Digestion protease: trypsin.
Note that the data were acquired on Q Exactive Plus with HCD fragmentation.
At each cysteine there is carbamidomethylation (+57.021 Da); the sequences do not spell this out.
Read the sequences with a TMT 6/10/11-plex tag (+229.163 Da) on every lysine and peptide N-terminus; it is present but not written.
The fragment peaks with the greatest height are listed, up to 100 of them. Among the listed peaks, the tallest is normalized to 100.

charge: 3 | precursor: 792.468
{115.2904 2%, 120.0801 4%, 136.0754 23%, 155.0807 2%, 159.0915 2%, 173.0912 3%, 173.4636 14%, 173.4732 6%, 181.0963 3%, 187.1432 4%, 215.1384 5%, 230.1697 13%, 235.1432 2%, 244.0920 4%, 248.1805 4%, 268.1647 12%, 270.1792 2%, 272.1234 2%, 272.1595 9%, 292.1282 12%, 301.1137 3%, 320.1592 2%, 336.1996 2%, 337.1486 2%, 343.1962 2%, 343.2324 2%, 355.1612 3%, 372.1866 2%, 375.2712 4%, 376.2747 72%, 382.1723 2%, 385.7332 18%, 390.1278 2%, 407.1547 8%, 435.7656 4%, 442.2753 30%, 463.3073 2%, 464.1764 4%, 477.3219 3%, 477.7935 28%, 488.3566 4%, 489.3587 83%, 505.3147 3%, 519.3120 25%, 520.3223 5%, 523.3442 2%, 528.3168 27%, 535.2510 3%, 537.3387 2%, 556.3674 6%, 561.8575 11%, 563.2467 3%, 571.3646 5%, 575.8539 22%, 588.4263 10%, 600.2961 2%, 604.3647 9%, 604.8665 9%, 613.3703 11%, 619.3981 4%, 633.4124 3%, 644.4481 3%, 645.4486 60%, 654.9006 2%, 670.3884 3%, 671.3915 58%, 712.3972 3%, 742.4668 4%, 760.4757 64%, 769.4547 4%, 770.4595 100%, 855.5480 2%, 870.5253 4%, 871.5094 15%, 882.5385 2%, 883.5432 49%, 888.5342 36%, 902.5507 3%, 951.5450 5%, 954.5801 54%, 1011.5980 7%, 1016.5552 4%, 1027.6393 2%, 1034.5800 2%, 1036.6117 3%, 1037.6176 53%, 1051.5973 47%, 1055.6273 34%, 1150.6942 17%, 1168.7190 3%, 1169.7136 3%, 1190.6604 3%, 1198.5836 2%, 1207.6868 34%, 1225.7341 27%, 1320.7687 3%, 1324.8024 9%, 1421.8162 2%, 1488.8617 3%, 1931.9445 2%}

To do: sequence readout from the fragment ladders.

Since the precursor at m/z 792.468 has charge 3+, its neutral mass is 2374.382 Da.

y series, read from the C-terminus, beginning at water plus a proton (19.018):
y1 376.2747: +357.2569 = K(+229.16)
y2 489.3587: +113.0840 = L/I
y3 588.4263: +99.0676 = V
y4 645.4486: +57.0223 = G
y5 760.4757: +115.0271 = D
y6 888.5342: +128.0585 = Q
y7 1051.5973: +163.0631 = Y
y? 1207.6868: +156.0895 = maybe R, or G + V; order not shown
y? 1320.7687: +113.0819 = L/I
y? 1421.8162: +101.0475 = T
MH+ - last y ion: 953.57 = a gap that this step does not resolve

Here is the b series, read from the N-terminus and starting from a proton (1.007):
b? 556.3674: +555.3601 = a gap that this step does not resolve
b? 671.3915: +115.0241 = D
b? 770.4595: +99.0680 = V
b? 883.5432: +113.0837 = L/I
b? 954.5801: +71.0369 = A
b? 1055.6273: +101.0472 = T
b? 1168.7190: +113.0917 = L/I
b? 1225.7341: +57.0151 = G
b? 1324.8024: +99.0683 = V

Combined: <555.3601>DVLATLGVYQDGVLK. These steps give only the mass of each gap. L is written for L/I.

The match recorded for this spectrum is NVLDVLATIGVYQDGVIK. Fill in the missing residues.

Gap 555.3601 -> [+229.1629]-NVL (555.358)
Its calculated mass is 2374.388 Da, and the precursor gives 2374.382.

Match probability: 99%
Labelled peaks: imm(Y) = 136.0754; AT-H2O internal = 155.0807; AT internal = 173.0912; TI-CO internal = 187.1432; TI internal = 215.1384; cleaved tag = 230.1697; QD internal = 244.0920; IGV internal = 270.1792; DGV internal = 272.1234; TIG internal = 272.1595; YQ internal = 292.1282; QDG internal = 301.1137; GVY internal = 320.1592; ATIG internal = 343.1962; y1 = 376.2747; YQD internal = 407.1547; y6-H2O^2+ = 435.7656; YQDG internal = 464.1764; y2 = 489.3587; b3 = 556.3674; y3 = 588.4263; y4 = 645.4486; b4 = 671.3915; y5-H2O = 742.4668; y5 = 760.4757; b5 = 770.4595; a6 = 855.5480; y6-H2O = 870.5253; y6-NH3 = 871.5094; b6 = 883.5432; y6 = 888.5342; b7 = 954.5801; a8 = 1027.6393; y7-NH3 = 1034.5800; b8-H2O = 1037.6176; y7 = 1051.5973; b8 = 1055.6273; b9-H2O = 1150.6942; b9 = 1168.7190; b9 M+1 = 1169.7136; y9-NH3 = 1190.6604; y9 = 1207.6868; b10 = 1225.7341; y10 = 1320.7687; b11 = 1324.8024; y11 = 1421.8162